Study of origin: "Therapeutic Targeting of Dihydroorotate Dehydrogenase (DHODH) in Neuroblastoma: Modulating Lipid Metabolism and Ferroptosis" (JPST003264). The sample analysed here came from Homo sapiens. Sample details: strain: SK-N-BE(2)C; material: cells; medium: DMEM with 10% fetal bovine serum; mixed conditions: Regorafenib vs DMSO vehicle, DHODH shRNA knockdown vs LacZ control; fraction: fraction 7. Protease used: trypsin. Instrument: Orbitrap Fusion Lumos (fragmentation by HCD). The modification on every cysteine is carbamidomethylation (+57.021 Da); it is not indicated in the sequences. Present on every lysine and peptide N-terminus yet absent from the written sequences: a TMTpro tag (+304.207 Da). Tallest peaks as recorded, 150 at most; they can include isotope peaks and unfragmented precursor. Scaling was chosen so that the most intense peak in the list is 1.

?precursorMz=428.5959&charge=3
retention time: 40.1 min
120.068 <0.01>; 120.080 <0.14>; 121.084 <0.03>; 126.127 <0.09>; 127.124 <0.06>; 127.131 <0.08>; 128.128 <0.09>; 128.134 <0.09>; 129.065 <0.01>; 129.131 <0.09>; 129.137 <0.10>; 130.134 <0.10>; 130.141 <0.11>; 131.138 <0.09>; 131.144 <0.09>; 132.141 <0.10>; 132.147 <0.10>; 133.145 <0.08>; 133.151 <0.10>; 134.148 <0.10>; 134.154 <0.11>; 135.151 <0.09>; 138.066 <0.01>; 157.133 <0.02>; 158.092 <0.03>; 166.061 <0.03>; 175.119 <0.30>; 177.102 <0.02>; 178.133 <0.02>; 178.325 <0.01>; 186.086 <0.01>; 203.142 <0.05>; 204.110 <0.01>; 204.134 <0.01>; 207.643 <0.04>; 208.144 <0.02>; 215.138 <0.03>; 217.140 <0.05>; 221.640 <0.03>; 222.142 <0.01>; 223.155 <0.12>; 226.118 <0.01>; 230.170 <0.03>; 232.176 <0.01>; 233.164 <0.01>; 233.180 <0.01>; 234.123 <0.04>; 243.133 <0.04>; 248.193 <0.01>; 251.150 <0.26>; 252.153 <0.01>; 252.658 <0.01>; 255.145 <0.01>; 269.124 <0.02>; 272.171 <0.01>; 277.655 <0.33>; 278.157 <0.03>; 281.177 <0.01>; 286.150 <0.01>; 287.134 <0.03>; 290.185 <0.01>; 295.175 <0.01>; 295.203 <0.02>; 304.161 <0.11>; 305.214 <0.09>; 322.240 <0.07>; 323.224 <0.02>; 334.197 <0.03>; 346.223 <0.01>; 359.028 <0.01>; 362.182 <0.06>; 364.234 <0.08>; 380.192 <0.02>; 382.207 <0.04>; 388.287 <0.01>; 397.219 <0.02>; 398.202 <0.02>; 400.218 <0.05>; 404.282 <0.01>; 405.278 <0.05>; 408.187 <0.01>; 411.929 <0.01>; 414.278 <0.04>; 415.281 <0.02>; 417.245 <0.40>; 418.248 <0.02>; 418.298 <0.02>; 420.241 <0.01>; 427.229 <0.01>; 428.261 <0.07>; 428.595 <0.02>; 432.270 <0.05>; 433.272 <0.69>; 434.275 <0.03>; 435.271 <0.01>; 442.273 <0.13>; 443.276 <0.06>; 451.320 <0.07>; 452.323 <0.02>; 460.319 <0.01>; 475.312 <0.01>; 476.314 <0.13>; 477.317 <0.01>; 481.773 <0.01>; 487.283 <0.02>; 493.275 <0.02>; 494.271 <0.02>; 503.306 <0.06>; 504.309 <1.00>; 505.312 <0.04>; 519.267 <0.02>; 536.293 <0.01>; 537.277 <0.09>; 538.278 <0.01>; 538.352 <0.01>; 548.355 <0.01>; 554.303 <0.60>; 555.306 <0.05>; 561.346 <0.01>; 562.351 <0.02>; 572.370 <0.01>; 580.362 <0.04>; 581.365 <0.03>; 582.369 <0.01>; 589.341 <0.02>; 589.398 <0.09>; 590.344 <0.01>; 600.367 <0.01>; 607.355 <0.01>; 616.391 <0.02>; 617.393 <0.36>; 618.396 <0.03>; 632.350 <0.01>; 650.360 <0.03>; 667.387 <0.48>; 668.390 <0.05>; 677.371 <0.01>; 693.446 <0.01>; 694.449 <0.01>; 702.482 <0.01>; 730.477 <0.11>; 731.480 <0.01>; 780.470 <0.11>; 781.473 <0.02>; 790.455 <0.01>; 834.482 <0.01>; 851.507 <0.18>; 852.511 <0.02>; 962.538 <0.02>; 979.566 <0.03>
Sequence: QAILHLER
P(correct): 99%
Modified residues: only the fixed ones
Formula: C51[13C]7H99N15[15N]2O15
Precursor error: -1.8 ppm
Bonds covered: 7 of 7
Taxon: Homo sapiens
Neutral mass: 1282.766 Da
Assignments: y(1) = 175.119 | y(2) = 304.161 | y(3) = 417.245 | y(4) = 554.303 | y(4)++ = 277.655 | y(5) = 667.387 | y(5)++ = 334.197 | y(6) = 780.470 | y(7) = 851.507 | b(1) = 433.272 | b(2) = 504.309 | b(3) = 617.393 | b(4) = 730.477 | y(1)-NH3 = 158.092 | y(2)-H2O = 286.150 | y(2)-NH3 = 287.134 | y(3)-NH3 = 400.218 | y(4)-H2O = 536.293 | y(4)-NH3 = 537.277 | y(5)-NH3 = 650.360 | y(7)-NH3 = 834.482 | b(2)-NH3 = 487.283 | b(3)-NH3 = 600.367 | a(1) = 405.278 | a(2) = 476.314 | a(3) = 589.398 | a(4) = 702.482 | parent+++ = 428.595 | internal LE-CO = 215.138 | internal LH-CO = 223.155 | internal LE = 243.133 | internal LH = 251.150 | internal HLE-H2O = 362.182 | internal ILH = 364.234 | internal HLE = 380.192 | internal AILH = 435.271 | internal ILHL = 477.317 | internal LHLE = 493.275 | intact tag = 305.214 | reporter = 126.127 | reporter = 127.124 | reporter = 127.131 | reporter = 128.128 | reporter = 128.134 | reporter = 129.131 | reporter = 129.137 | reporter = 130.134 | reporter = 130.141 | reporter = 131.138 | reporter = 131.144 | reporter = 132.141 | reporter = 132.147 | reporter = 133.145 | reporter = 133.151 | reporter = 134.148 | reporter = 134.154 | reporter = 135.151 | internal LH iso1 = 252.153 | y(4)++ iso1 = 278.157 | y(3) iso1 = 418.248 | b(1) iso1 = 434.275 | b(2) iso1 = 505.312 | y(4)-NH3 iso1 = 538.278 | y(4) iso1 = 555.306 | b(3) iso1 = 618.396 | y(5) iso1 = 668.390 | b(4) iso1 = 731.480 | y(6) iso1 = 781.473 | y(7) iso1 = 852.511